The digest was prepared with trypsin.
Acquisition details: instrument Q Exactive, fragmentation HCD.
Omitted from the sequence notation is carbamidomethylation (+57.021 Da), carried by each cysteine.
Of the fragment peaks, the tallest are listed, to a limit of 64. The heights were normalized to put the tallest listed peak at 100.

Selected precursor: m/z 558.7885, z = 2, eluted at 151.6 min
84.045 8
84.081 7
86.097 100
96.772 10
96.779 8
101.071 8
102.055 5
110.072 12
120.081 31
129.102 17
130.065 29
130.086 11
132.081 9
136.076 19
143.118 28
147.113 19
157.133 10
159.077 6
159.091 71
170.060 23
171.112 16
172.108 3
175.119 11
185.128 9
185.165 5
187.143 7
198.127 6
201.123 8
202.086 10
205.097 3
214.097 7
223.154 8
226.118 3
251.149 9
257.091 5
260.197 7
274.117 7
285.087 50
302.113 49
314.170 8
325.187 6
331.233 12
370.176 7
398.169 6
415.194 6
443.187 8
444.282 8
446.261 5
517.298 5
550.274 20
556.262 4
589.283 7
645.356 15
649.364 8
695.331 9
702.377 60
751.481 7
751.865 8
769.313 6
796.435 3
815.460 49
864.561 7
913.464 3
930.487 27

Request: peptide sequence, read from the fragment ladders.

The 2+ precursor ion, m/z 558.7885, has neutral mass 1115.562 Da.

y series from the C-terminal end, starting value H2O + H+ (19.018):
y1 147.113: +128.095 = K
y2 260.197: +113.084 = L/I
y3 331.233: +71.036 = A
y4 446.261: +115.028 = D
y5 517.298: +71.037 = A
y 645.356: +128.058 = a gap that may be Q, or A + G (this step gives no order)
y 702.377: +57.021 = G
y 815.460: +113.083 = L/I
y 930.487: +115.027 = D
How far from the last y ion to MH+? 186.08 = W

b series (read from the N-terminus; start 1.007, a proton):
b2 302.113: +301.106 = a gap that may be D + W (this step gives no order)
b3 415.194: +113.081 = L/I

Result: WDLG<gap 128.058>ADALK, incomplete where a mass is shown. L = Leu or Ile.

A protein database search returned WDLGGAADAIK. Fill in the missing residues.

128.058: GA, 128.059 by calculation
Whole peptide: calculated 1115.561 Da, measured 1115.562.

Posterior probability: 99%
Peak identities: {"84.081": "K-17 immonium", "86.097": "L/I immonium", "129.102": "y1-18", "130.086": "y1-17", "143.118": "LG-28 internal", "147.113": "y1", "157.133": "AI-28 internal", "159.091": "W immonium", "171.112": "LG internal", "185.128": "AI internal", "260.197": "y2", "274.117": "a2", "302.113": "b2", "331.233": "y3", "415.194": "b3", "446.261": "y4", "517.298": "y5", "550.274": "parent-17^2", "645.356": "y7", "702.377": "y8", "815.460": "y9", "913.464": "y10-17", "930.487": "y10"}